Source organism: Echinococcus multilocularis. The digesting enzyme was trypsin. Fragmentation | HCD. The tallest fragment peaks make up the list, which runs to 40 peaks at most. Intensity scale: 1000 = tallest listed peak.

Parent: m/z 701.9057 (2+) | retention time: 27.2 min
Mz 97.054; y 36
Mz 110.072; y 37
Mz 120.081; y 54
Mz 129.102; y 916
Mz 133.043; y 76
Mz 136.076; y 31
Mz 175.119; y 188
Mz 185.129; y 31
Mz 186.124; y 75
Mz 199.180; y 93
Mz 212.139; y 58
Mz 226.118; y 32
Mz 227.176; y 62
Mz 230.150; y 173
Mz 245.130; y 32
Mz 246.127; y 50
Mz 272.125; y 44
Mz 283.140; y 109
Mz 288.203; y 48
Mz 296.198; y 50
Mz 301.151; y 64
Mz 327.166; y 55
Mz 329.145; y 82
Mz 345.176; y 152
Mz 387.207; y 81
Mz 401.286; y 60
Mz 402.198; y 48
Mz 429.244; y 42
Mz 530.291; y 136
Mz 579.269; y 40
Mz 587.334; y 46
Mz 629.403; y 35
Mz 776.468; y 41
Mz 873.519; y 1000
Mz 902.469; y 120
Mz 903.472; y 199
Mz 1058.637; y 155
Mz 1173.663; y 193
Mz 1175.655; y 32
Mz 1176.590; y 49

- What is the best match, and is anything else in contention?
  1) TKDGKPFVELLR [confident, 99%]

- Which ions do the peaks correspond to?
  873.52: y(7)
1173.66: y(10)
175.12: y(1)
230.15: b(2)
1058.64: y(9)
345.18: b(3)
530.29: b(5)
199.18: internal-LL-CO
186.12: internal-GK
301.15: internal-KDG
227.18: internal-LL
401.29: y(3)
212.14: b(2)-H2O
327.17: b(3)-H2O
120.08: immonium F
402.20: b(4)
288.20: y(2)
587.33: y(10)++
429.24: internal-KDGK
776.47: y(6)
629.40: y(5)
245.13: internal-PF

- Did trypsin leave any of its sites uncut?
  No cut occurred after K2, so the count is 1.

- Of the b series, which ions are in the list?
  b2, b3, b4 and b5.